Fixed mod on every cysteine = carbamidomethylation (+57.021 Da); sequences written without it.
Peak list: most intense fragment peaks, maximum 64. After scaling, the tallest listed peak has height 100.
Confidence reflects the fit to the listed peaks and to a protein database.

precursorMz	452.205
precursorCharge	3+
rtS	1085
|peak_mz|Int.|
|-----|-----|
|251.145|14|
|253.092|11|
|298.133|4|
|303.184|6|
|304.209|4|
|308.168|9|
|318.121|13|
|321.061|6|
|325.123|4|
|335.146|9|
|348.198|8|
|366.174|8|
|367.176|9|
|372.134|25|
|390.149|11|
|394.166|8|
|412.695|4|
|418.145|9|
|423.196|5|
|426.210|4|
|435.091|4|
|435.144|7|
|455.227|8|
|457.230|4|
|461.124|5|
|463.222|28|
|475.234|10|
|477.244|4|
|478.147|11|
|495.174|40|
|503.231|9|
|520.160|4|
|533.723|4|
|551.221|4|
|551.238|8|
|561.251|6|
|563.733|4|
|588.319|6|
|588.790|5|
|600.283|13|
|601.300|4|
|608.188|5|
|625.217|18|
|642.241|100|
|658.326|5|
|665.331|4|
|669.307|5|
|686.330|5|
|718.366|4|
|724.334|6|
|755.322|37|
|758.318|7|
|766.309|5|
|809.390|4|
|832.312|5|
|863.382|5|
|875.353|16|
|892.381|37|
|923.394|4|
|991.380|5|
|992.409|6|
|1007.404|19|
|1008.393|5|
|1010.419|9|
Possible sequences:
#1 PIHDHIFCCR, probability 0.99
Modifications: only the fixed ones
Chemical formula: C58H87N19O15S2
Calculated mass: 1353.6070 Da
Backbone bonds with an ion: 6 of 9
Observed mass: 1353.593 Da
Termini: one end was not made by the enzyme
Residues the ladder does not order: P1-H3, C9-R10
Annotated peaks: 335.146 is y2 | 495.174 is y3 | 642.241 is y4 | 755.322 is y5 | 892.381 is y6 | 1007.404 is y7 | 348.198 is b3 | 463.222 is b4 | 600.283 is b5 | 318.121 is y2-NH3 | 478.147 is y3-NH3 | 625.217 is y4-NH3 | 875.353 is y6-NH3 | 563.733 is y8-H2O^2 | 251.145 is internal-IH | 253.092 is internal-HD | 366.174 is internal-IHD | 390.149 is internal-HDH | 503.231 is internal-IHDH

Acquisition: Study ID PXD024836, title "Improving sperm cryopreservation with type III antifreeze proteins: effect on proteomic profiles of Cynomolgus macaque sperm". Sample conditions: organism: Macaca fascicularis; material: sperm. Protein digestion was performed with trypsin. MS used: timsTOF Pro.